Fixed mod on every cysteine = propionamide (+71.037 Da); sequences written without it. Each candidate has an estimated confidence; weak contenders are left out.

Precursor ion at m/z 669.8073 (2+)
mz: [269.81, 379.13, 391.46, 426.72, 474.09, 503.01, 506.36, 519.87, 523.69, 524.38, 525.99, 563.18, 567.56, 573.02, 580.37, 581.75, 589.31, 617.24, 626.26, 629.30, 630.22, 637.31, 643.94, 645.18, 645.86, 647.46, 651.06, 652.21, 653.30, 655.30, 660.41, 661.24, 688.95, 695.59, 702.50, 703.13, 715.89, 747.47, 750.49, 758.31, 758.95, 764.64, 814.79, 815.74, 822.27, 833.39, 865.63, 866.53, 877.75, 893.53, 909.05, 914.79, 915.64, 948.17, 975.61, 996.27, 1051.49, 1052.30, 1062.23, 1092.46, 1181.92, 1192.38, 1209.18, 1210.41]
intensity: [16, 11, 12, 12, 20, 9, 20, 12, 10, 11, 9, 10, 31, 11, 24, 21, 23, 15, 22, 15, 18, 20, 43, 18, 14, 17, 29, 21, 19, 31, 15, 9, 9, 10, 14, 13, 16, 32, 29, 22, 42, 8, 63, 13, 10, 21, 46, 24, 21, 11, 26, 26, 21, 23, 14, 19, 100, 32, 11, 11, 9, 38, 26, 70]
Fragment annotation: 391.46 y(3), 474.09 b(4), 506.36 y(4), 589.31 b(5), 637.31 y(5), 702.50 b(6), 750.49 y(6), 833.39 b(7), 865.63 y(7), 866.53 y(7) iso1, 1051.49 y(8), 1052.30 y(8) iso1, 1192.38 b(10)
Assignment: TGEWDLMDMIK
Probability: 99%
Mods: none; Formula: C58H91N13O19S2; Theoretical neutral mass: 1337.5996 Da; Bond coverage: 7 of 10; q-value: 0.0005; Observed mass: 1337.600 Da; Order taken from the database: T1-E3, M9-I10

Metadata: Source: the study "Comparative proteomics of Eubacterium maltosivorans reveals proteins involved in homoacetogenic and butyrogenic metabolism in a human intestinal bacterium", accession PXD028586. Taxon: Eubacterium maltosivorans. Cells harvested at late exponential phase; in-stage-tip preparation with DTT reduction, acrylamide alkylation, on-tip trypsin digestion on C18 membranes; nanoLC-MS/MS on an LTQ-Orbitrap XL. Proteolytic enzyme: trypsin. Fragmentation mode: CID. The fragment scans are low resolution (about ±0.5 m/z).